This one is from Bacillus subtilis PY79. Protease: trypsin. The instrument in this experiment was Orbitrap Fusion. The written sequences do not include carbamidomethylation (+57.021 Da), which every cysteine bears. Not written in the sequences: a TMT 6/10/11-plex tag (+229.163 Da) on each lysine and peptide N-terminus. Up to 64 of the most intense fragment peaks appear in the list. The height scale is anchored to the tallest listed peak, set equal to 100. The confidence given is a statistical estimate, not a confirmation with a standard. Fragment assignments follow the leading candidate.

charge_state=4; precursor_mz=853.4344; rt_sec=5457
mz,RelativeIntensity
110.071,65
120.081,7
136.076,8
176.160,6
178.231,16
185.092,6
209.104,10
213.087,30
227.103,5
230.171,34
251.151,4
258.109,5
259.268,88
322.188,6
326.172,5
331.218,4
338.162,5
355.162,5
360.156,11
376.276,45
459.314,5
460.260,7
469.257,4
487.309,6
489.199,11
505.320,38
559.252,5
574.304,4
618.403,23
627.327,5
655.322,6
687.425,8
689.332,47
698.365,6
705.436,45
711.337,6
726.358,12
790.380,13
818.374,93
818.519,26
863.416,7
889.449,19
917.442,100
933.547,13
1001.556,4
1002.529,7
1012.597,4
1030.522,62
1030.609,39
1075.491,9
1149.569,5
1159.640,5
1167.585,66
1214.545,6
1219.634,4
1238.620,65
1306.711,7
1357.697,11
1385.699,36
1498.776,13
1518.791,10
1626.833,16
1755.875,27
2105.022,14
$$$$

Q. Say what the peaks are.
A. 376.276 [y1]; 505.320 [y2]; 618.403 [y3]; 705.436 [y4]; 818.519 [y5]; 933.547 [y6]; 1030.609 [y7]; 1159.640 [y8]; 1306.711 [y9]; 1518.791 [y11]; 331.218 [b1]; 460.260 [b2]; 574.304 [b3]; 689.332 [b4]; 818.374 [b5]; 917.442 [b6]; 1030.522 [b7]; 1167.585 [b8]; 1238.620 [b9]; 1385.699 [b10]; 1498.776 [b11]; 1626.833 [b12]; 1755.875 [b13]; 2105.022 [b16]; 487.309 [y2-H2O]; 687.425 [y4-H2O]; 1012.597 [y7-H2O]; 1149.569 [b8-H2O]; 790.380 [a5]; 889.449 [a6]; 1002.529 [a7]; 1357.697 [a10]; 185.092 [internal PD-CO]; 209.104 [internal HA]; 213.087 [internal PD]; 227.103 [internal EP]; 251.151 [internal IH]; 258.109 [internal QE]; 322.188 [internal IHA]; 326.172 [internal PDL]; 360.156 [internal PDF]; 469.257 [internal IHAF]; 489.199 [internal PDFE]; 110.071 [immonium H]; 120.081 [immonium F]; 230.171 [intact tag]

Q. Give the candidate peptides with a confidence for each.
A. {"TENDEVIHAFIQEHPDFEPDLSLEK": "confident, 99%"}

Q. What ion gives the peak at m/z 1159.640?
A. At m/z 1159.640 the ion is y8, which denotes the last 8 residues (EPDLSLEK), charge 1+.

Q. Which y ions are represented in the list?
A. y1, y2, y3, y4, y5, y6, y7, y8, y9 and y11.